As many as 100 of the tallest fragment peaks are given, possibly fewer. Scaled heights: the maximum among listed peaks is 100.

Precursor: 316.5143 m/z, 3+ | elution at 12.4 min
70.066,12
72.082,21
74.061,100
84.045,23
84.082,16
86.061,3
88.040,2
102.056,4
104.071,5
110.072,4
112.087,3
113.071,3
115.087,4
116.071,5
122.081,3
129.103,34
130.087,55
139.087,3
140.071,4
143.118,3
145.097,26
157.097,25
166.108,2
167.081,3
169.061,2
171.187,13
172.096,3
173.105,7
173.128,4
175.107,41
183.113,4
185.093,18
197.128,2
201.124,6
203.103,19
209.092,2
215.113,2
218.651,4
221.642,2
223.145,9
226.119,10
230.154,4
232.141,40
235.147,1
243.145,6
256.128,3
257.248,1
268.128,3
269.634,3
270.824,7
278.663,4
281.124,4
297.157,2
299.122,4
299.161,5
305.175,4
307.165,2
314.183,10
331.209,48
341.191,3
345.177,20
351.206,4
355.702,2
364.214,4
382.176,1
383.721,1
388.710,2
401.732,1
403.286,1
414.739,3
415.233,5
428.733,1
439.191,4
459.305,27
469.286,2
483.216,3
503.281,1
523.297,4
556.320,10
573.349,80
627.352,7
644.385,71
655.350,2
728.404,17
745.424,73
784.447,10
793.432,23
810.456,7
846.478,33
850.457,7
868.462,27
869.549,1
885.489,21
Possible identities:
- TTTANKVGR	very high
Formula: C38H70N14O14
Calculated mass: 946.5196 Da
Mass error: +1.6 ppm
Bonds covered: 7 of 8
From protein: Serine/threonine-protein kinase WNK1 (WNK1, Q9H4A3)
Location: 1949-1957
Order taken from the database: G8-R9
Peaks accounted for:
72.082: immonium V
74.061: a1
84.082: immonium K-NH3
112.087: immonium R-NH3
129.103: int. VG-CO
157.097: int. VG
166.108: y3^2
175.107: a2
185.093: b2-H2O
203.103: b2
215.113: y2-NH3
221.642: y4-NH3^2
230.154: y4^2
232.141: y2
243.145: int. NK
278.663: y5-NH3^2
314.183: y3-NH3
331.209: y3
364.214: y7-H2O^2
414.739: y8-H2O^2
415.233: y8-NH3^2
459.305: y4
556.320: y5-NH3
573.349: y5
627.352: y6-NH3
644.385: y6
728.404: y7-NH3
846.478: y8

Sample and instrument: This one is from Homo sapiens. Sample conditions: extract: MHC class I immunoprecipitated peptides. Proteolytic digestion was not part of the sample preparation. Analysis was carried out on orbitrap.